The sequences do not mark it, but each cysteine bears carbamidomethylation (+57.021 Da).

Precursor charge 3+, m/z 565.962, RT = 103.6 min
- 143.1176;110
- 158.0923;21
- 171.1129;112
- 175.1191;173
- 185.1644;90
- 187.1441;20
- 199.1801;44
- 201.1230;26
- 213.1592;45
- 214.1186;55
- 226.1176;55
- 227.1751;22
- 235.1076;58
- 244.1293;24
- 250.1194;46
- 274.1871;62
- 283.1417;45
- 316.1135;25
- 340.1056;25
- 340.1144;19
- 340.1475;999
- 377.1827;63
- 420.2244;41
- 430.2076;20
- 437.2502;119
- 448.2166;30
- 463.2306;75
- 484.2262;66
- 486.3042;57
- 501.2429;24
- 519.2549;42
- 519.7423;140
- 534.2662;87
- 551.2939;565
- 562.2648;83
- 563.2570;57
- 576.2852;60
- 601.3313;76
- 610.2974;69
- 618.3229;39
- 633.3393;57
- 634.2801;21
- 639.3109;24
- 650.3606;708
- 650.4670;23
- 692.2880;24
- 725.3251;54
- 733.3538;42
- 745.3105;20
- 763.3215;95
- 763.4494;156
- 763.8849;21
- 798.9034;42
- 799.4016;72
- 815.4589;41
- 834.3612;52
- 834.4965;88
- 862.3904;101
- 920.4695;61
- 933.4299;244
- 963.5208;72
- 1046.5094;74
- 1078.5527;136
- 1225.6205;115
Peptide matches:
1. VAGDKFDEAIVNYVR (secure, 99%)
Modified residues: none | Formula: C76H118N20O24 | Share of listed intensity explained: 57% | Backbone bonds with an ion: 12 of 14 | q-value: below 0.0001 | Source protein: Cell shape-determining protein MreB (mreB, A0A150WCL3) | Residues whose order the peaks leave open: G3-K5
Peak labels: y1 175.1191; y2 274.1871; y3 437.2502; y4 551.2939; y5 650.3606; y6 763.4494; y8 963.5208; y9 1078.5527; y10 1225.6205; y14 2+ 798.9034; b2 171.1129; b6 618.3229; b7 733.3538; b8 862.3904; b9 933.4299; b10 1046.5094; y1-NH3 158.0923; y3-NH3 420.2244; y4-NH3 534.2662; y5-NH3 633.3393; a2 143.1176; int IV-CO 185.1644; int IV 213.1592; int VN 214.1186; int DK 244.1293; int DEA 316.1135; int VNY 377.1827; int GDKF 448.2166; y14 2+ M+1 799.4016

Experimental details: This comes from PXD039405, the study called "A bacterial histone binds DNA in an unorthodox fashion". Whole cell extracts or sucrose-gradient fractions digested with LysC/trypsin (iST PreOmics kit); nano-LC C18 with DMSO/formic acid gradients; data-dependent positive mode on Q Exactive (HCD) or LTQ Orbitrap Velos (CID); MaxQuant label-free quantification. Sample conditions: organism: Bdellovibrio bacteriovorus; material: cells; extract: whole cell extract; method: Q Exactive, HCD, 120 min gradient. Proteins were proteolysed with trypsin. Fragmentation type: HCD.